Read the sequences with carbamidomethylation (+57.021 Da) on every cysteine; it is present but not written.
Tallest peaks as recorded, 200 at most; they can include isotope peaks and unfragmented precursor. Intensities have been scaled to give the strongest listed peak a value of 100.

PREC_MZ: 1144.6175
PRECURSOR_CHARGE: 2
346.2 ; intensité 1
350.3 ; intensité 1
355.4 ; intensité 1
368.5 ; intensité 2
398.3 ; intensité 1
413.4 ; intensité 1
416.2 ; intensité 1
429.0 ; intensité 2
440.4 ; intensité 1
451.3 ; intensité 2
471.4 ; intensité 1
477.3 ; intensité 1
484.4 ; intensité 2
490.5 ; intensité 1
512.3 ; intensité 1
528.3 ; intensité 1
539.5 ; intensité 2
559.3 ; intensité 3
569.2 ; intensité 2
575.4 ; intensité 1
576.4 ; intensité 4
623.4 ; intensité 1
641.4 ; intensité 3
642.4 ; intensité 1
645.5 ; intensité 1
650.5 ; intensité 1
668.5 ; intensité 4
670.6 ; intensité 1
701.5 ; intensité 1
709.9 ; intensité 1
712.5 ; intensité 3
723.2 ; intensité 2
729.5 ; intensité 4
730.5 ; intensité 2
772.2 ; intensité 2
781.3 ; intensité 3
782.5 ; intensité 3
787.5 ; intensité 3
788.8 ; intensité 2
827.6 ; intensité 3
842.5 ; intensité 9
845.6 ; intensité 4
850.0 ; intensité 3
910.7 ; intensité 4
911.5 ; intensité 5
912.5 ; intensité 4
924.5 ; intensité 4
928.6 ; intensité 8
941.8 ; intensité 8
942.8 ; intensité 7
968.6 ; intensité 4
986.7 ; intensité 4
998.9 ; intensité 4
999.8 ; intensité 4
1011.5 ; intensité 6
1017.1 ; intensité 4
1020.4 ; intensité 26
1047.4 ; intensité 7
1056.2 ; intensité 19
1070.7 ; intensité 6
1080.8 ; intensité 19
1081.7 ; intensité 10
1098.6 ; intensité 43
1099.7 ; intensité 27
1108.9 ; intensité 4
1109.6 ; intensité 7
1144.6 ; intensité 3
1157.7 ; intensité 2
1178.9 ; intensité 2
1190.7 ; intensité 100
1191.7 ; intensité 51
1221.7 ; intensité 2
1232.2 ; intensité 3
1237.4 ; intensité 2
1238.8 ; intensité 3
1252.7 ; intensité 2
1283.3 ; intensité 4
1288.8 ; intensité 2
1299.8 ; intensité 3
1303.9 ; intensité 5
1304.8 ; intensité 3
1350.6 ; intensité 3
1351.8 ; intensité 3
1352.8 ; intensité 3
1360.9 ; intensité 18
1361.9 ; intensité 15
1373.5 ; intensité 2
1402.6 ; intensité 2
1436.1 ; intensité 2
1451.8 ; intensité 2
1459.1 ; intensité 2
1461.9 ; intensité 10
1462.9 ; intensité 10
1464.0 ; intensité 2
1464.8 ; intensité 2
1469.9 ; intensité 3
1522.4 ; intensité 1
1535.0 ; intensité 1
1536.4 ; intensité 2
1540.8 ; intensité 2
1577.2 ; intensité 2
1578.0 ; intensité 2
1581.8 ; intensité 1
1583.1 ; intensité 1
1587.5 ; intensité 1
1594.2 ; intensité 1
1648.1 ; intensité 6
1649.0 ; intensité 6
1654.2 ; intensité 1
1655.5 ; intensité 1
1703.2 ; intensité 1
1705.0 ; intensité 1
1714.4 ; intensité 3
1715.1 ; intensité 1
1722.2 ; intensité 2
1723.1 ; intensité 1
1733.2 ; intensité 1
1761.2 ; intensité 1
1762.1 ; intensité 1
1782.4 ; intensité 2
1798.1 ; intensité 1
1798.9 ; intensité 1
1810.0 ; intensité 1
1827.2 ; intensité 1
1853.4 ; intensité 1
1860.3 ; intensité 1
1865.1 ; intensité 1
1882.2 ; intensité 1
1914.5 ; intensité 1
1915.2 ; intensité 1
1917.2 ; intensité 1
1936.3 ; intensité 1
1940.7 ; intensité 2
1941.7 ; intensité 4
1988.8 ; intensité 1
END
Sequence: LWEVLWTGLPGPNLHLLVAC
Confidence: 0.99
Could also be: none in contention
PTMs: only the fixed ones
Monoisotopic mass: 2287.2187 Da
Precursor error: +0.7 ppm
Share of listed intensity explained: 59%
Source protein: TBC1 domain family member 17 (TBC1D17, Q9HA65)
Location: 512-531
Observed mass: 2287.220 Da
Termini: one end was not made by the enzyme
Fragment annotation: y6 at 712.5 | y11 at 1190.7 | y12 +L at 1303.9 | y13 +G at 1360.9 | y14 +T at 1461.9 | y15 +W at 1648.1 | b5 at 641.4 | b6 +W at 827.6 | b7 +T at 928.6 | b9 +GL at 1098.6 | b18 2+ at 1020.4 | b7-H2O at 910.7 | b8-NH3 at 968.6 | b9-H2O at 1080.8 | a9 at 1070.7 | b5 isotope at 642.4 | b9-H2O isotope at 1081.7 | b9 isotope at 1099.7 | y11 isotope at 1191.7 | y12 isotope at 1304.8 | y13 isotope at 1361.9 | y14 isotope at 1462.9 | y15 isotope at 1649.0

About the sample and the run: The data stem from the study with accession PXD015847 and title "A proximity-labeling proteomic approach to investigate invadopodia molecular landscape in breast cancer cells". The sample was prepared from Homo sapiens. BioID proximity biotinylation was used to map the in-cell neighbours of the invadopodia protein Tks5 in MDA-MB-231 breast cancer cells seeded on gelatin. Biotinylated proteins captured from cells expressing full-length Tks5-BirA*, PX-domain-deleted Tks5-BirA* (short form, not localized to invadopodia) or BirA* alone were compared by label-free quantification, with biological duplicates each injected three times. Conditions of this sample: strain: MDA-MB-231; material: cells; extract: avidin pulldown of biotinylated proteins. For digestion, trypsin was used. Data were collected on LTQ Orbitrap Velos. Fragment tolerance: 0.5 m/z.